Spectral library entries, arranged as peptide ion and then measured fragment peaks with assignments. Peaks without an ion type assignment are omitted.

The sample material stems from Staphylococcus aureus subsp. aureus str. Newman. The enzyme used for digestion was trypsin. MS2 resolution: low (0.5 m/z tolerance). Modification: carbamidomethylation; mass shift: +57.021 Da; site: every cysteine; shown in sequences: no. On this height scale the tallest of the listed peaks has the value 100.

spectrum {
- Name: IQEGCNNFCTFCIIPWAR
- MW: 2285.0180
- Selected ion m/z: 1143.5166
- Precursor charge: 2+
529.3[100] = y4+, 530.4[20] = y4+ iso1, 642.5[32] = y5+, 643.6[9] = y5+ iso1,
755.6[6] = y6+, 915.6[18] = y7+, 916.6[8] = y7+ iso1, 946.4[8] = b8-NH3+,
1062.7[10] = y8+, 1105.6[7] = b9-H2O+, 1123.7[9] = b9+, 1163.7[39] = y9+,
1164.7[14] = y9+ iso1, 1323.9[21] = y10+, 1324.9[13] = y10+ iso1, 1371.8[8] = b11+,
1372.8[5] = b11+ iso1, 1470.9[5] = y11+, 1645.0[12] = b13+, 1645.8[8] = b13+ iso1,
1740.9[23] = b14-NH3+, 1741.9[11] = b14-NH3+ iso1, 1757.9[46] = b14+, 1758.9[30] = b14+ iso1
}
Confidence: very strong, 99%

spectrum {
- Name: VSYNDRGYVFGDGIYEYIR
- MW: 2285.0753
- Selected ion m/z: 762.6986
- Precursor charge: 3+
451.3[7] = y3+, 579.2[13] = b5+, 580.4[20] = y4+, 601.4[9] = b10++,
617.1[22] = y10++, 678.5[8] = b12-H2O++, 687.4[23] = b12++, 716.0[31] = b13++,
743.4[100] = y5+, 744.4[26] = y5+ iso1, 853.9[9] = b15++, 856.5[14] = y6+,
913.6[24] = y7+, 914.6[7] = y7+ iso1, 918.9[9] = b16++, 955.6[20] = b8+,
969.4[8] = y16++, 1028.5[10] = y8+, 1029.7[5] = y8+ iso1, 1050.7[32] = y17++,
1054.6[27] = b9+, 1055.6[10] = b9+ iso1, 1085.6[24] = y9+, 1086.6[12] = y9+ iso1,
1201.7[6] = b10+, 1232.7[10] = y10+, 1233.7[3] = y10+ iso1
}
Confidence: very strong, 99%

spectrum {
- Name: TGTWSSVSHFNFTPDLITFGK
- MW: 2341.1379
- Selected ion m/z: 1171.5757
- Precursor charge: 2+
452.2[44] = y4+, 565.4[23] = y5+, 678.5[26] = y6+, 872.5[17] = y8-H2O+,
890.6[100] = y8+, 891.6[47] = y8+ iso1, 905.8[21] = y16++, 925.5[16] = b9-H2O+,
943.5[21] = b9+, 991.6[54] = y9+, 992.5[22] = y9+ iso1, 1090.6[54] = b10+,
1091.7[25] = b10+ iso1, 1204.7[28] = b11+, 1252.7[89] = y11+, 1253.8[44] = y11+ iso1,
1351.7[57] = b12+, 1352.8[19] = b12+ iso1, 1399.9[76] = y12+, 1400.9[29] = y12+ iso1,
1434.8[55] = b13-H2O+, 1435.8[50] = b13-H2O+ iso1, 1452.8[71] = b13+, 1453.8[39] = b13+ iso1,
1536.9[56] = y13+, 1538.0[42] = y13+ iso1, 1606.0[14] = y14-H2O+, 1623.8[81] = y14+,
1624.9[71] = y14+ iso1, 1664.8[31] = b15+, 1665.8[16] = b15+ iso1, 1722.8[19] = y15+,
1778.0[16] = b16+, 1890.9[59] = b17+, 1892.0[41] = b17+ iso1
}
Confidence: very strong, 99%